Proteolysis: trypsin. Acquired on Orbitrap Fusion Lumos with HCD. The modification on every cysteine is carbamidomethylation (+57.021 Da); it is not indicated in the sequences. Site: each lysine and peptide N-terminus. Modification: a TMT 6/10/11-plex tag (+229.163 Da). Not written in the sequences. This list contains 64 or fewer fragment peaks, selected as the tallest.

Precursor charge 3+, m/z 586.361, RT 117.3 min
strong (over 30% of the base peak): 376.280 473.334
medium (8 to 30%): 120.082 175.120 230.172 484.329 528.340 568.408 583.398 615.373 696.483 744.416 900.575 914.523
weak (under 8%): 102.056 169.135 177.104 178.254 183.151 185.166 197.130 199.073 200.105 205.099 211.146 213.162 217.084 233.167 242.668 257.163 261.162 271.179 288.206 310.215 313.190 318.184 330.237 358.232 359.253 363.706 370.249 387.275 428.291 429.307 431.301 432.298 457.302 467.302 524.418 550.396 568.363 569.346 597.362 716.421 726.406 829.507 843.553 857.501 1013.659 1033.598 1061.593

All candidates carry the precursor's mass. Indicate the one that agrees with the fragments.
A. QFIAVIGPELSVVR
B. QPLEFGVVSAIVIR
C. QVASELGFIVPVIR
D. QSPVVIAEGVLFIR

The answer is QVASELGFIVPVIR, option C. Totals of matched b and y ions: 2 for A, 6 for B, 18 for C and 3 for D.

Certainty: 99%
Fragment assignments: 175.120 [y1]; 288.206 [y2]; 387.275 [y3]; 484.329 [y4]; 242.668 [y4(2+)]; 583.398 [y5]; 696.483 [y6]; 843.553 [y7]; 900.575 [y8]; 1013.659 [y9]; 358.232 [b1]; 457.302 [b2]; 528.340 [b3]; 615.373 [b4]; 744.416 [b5]; 857.501 [b6]; 914.523 [b7]; 1061.593 [b8]; 271.179 [y2-NH3]; 370.249 [y3-NH3]; 467.302 [y4-NH3]; 597.362 [b4-H2O]; 726.406 [b5-H2O]; 330.237 [a1]; 429.307 [a2]; 716.421 [a5]; 829.507 [a6]; 1033.598 [a8]; 169.135 [int(VP-CO)]; 177.104 [int(GF-CO)]; 185.166 [int(IV-CO)]; 197.130 [int(VP)]; 199.073 [int(SE-H2O)]; 205.099 [int(GF)]; 213.162 [int(IV)]; 217.084 [int(SE)]; 233.167 [int(FI-CO)]; 261.162 [int(FI)]; 310.215 [int(IVP)]; 318.184 [int(LGF)]; 102.056 [imm E]; 120.082 [imm F]; 230.172 [cleaved tag]